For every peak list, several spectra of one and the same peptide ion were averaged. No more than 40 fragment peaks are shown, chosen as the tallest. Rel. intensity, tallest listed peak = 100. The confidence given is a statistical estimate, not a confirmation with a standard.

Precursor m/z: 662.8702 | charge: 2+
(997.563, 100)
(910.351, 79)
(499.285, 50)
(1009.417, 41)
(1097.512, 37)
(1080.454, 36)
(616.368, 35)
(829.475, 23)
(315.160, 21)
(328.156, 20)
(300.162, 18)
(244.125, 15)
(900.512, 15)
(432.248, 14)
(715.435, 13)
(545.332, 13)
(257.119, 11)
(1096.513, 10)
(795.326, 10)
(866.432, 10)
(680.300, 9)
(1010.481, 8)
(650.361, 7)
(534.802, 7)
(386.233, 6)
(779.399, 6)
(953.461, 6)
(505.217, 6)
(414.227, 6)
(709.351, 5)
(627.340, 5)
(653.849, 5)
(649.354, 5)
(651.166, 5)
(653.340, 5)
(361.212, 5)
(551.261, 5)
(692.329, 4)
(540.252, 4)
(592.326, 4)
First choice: AAGGAPANVAIAVSR 0.99
Chemical formula: C56H97N19O18
Bonds covered: 10 of 14
Stretches of unproven order: A2-G4, V13-R15
What each peak is:
  997.563 y10
  499.285 y10²⁺
  616.368 y6
  829.475 y8
  328.156 b5
  300.162 a5
  900.512 y9
  432.248 y4
  715.435 y7
  545.332 y5
  257.119 b4
  534.802 y11²⁺
  709.351 b9
  627.340 y14²⁺
  653.849 prec-H2O²⁺
  361.212 y3
  692.329 b9-NH3

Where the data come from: The biological material was derived from Zea mays. Fragmentation = CID.